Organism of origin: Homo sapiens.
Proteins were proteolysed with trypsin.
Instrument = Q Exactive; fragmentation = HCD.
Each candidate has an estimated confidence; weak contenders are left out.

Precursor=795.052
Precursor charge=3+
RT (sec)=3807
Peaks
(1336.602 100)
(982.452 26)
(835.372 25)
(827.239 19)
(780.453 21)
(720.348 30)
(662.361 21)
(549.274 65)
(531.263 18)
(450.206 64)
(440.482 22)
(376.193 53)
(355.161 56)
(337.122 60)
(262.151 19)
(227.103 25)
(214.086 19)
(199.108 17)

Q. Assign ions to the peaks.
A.
y2 +SR	262.151
y3 +N	376.193
y6 +C(cam)AI	720.348
y7 +D	835.372
y8 +F	982.452
y11 +PEQ	1336.602
b2 +(ac)-FM(ox)	337.122
b3 +L	450.206
b4 +V	549.274
b5 +L	662.361
b4-18	531.263
int. PE-28	199.108
int. PE	227.103
int. PEQ	355.161

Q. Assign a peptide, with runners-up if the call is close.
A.
* (ac)-FM(ox)LVLASNLPEQFDC(cam)AINSR: probable, 90%

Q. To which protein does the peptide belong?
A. ATPase family AAA domain-containing protein 3B (ATAD3B, Q5T9A4), residues 447 to 466.

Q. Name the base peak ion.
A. Identity of m/z 1336.602: y11 - the last 11 residues (PEQFDCAINSR), charge 1+.

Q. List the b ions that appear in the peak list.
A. b2, b3, b4 and b5.